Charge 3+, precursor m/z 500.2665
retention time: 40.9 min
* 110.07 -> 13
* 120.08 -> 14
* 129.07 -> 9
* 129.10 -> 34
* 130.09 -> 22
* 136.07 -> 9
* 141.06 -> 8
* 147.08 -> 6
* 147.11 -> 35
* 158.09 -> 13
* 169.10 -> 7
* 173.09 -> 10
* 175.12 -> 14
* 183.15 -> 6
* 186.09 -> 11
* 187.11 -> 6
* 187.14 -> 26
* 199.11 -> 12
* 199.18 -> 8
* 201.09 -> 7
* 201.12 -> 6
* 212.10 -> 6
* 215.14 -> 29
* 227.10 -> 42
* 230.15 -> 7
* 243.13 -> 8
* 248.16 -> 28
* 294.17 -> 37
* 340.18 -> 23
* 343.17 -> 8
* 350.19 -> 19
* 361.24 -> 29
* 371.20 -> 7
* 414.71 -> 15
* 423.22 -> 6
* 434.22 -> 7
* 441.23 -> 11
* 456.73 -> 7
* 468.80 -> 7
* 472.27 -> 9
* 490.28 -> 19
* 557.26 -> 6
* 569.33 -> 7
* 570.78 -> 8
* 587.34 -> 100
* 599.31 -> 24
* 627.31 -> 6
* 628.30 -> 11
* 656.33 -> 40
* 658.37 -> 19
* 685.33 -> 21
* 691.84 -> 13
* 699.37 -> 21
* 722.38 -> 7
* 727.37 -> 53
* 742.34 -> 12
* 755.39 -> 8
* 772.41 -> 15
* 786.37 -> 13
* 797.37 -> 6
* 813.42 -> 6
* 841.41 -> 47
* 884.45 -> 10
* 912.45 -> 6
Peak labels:
ion	m/z
y1	147.11
y2	248.16
y3	361.24
y4	490.28
y5	587.34
y5^2+	294.17
y6	658.37
y7	772.41
b3	371.20
b5	599.31
b6	656.33
b7	727.37
b8	841.41
b9	912.45
b9^2+	456.73
y1-H2O	129.10
y1-NH3	130.09
y2-H2O	230.15
y4-H2O	472.27
y5-H2O	569.33
y7-NH3	755.39
y13-NH3^2+	691.84
a2	187.11
a7	699.37
a9	884.45
GA internal	129.07
AN-CO internal	158.09
AP internal	169.10
AN internal	186.09
LT-CO internal	187.14
PE-CO internal	199.11
LT internal	215.14
PE internal	227.10
EL internal	243.13
PEL internal	340.18
PELT internal	441.23
Proposed peptide: VDRLDGANAPELTK
Estimated confidence: firm
Molecular formula: C63H107N19O23; Theoretical neutral mass: 1497.7787 Da; Error: -0.7 ppm; Explained intensity: 75%; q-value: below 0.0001; Species: Sparus aurata; Residues whose order the peaks leave open: V1-R3, L4-D5

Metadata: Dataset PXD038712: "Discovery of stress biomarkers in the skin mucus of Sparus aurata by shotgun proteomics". The sample analysed here came from Sparus aurata. The sample: material: skin mucus; treatment: hypoxia. The enzyme used for digestion was trypsin. Instrument | Q Exactive.